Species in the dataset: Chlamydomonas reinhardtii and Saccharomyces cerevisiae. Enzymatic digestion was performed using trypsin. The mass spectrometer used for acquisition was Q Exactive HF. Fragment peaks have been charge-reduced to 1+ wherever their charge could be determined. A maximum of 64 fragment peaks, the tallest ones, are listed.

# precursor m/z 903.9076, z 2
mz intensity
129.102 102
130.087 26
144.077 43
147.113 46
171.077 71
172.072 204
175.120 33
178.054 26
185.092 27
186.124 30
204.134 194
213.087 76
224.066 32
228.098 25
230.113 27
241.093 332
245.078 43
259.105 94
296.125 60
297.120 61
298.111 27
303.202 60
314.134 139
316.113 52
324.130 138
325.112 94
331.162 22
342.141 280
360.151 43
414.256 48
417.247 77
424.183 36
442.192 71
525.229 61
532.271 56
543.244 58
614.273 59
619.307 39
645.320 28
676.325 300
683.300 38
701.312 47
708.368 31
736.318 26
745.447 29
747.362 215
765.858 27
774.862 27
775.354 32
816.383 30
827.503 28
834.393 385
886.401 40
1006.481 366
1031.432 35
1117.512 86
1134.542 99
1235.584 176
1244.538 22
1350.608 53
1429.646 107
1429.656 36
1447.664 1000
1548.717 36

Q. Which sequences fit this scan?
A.
* NGSTPDTQTASAGSDNVGK (0.99)

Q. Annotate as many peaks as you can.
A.
  129.102 y1-H2O+
  130.087 y1-NH3+
  144.077 a2+
  147.113 y1+
  172.072 b2+
  185.092 PD-CO internal
  186.124 y2-H2O+
  204.134 y2+
  213.087 PD internal
  230.113 TQ internal
  241.093 b3-H2O+
  259.105 b3+
  296.125 TPD-H2O internal
  303.202 y3+
  314.134 TPD internal
  331.162 TQT internal
  342.141 b4-H2O+
  360.151 b4+
  417.247 y4+
  442.192 PDTQ internal
  532.271 y5+
  543.244 PDTQT internal
  619.307 y6+
  676.325 y7+
  747.362 y8+
  765.858 y16-H2O++
  774.862 y16++
  816.383 y9-H2O+
  834.393 y9+
  1006.481 y11+
  1117.512 y12-NH3+
  1134.542 y12+
  1235.584 y13+
  1350.608 y14+
  1429.656 y15-H2O+
  1447.664 y15+
  1548.717 y16+

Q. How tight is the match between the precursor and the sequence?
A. Calculated m/z 903.9087 implies an error of -1.2 ppm.